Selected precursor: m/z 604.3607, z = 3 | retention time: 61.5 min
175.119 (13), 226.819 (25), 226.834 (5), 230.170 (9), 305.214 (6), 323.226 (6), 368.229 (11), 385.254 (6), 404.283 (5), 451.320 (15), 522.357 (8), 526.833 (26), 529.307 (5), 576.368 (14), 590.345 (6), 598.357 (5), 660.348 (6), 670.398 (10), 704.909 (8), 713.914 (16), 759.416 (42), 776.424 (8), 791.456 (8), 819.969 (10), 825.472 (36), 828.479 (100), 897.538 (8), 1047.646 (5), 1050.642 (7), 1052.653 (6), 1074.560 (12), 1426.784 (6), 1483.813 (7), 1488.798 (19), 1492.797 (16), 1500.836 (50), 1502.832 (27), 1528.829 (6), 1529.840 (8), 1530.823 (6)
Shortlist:
* (tmtpro)-K(tmtpro)SLDVMGSPIR: confident, 99%
Modified residues: a TMTpro tag on the N-terminus and a TMTpro tag on K1
Molecular formula: C67[13C]14H141N17[15N]4O22S
Theoretical neutral mass: 1810.0632 Da
Error: -1.6 ppm
Bonds covered: 7 of 10
Residues whose order the peaks leave open: S2-D4, P9-I10
Fragment assignments: 175.119 -> y1, 385.254 -> y3, 529.307 -> y5, 660.348 -> y6, 759.416 -> y7, 1074.560 -> y10, 1052.653 -> b4, 526.833 -> b4^2, 576.368 -> b5^2, 670.398 -> b7^2, 713.914 -> b8^2, 368.229 -> y3-17, 704.909 -> b8-18^2, 598.357 -> precursor-18^3, 305.214 -> whole tag

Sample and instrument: Enzymatic digestion was performed using trypsin. MS instrument: Orbitrap Fusion Lumos.